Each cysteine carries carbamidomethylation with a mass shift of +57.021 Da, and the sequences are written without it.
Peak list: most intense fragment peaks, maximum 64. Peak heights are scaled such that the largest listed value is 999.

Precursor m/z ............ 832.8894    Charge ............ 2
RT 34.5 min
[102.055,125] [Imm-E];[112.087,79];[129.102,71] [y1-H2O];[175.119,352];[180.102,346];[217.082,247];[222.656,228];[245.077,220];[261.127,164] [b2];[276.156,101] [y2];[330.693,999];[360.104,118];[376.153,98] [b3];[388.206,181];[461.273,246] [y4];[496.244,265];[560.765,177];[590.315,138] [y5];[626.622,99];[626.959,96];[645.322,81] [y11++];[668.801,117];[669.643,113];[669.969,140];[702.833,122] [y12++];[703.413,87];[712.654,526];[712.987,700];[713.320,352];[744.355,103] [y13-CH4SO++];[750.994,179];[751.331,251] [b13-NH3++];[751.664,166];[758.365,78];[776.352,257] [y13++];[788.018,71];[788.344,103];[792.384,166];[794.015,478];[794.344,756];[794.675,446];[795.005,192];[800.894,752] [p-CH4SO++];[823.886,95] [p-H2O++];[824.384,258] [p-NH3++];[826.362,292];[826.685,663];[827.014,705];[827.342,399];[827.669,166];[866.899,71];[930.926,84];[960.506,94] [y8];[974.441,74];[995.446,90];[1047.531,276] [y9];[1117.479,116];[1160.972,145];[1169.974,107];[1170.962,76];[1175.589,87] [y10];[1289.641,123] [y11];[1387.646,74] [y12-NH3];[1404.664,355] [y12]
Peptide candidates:
#1 IM[+15.9949]DNQSEQLEGKEK (confidence 99%)
PTMs: oxidation on M2
Formula: C67H113N19O28S
Intensity explained: 26%
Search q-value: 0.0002
Precursor neutral mass: 1663.764 Da

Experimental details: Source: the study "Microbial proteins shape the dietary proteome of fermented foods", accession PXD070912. Recorded for this sample: material: tempeh; extract: SDS lysate, S-Trap tryptic peptides. The protein sample was treated with trypsin for digestion. The spectra come from Orbitrap Exploris 480, and fragmentation was by HCD.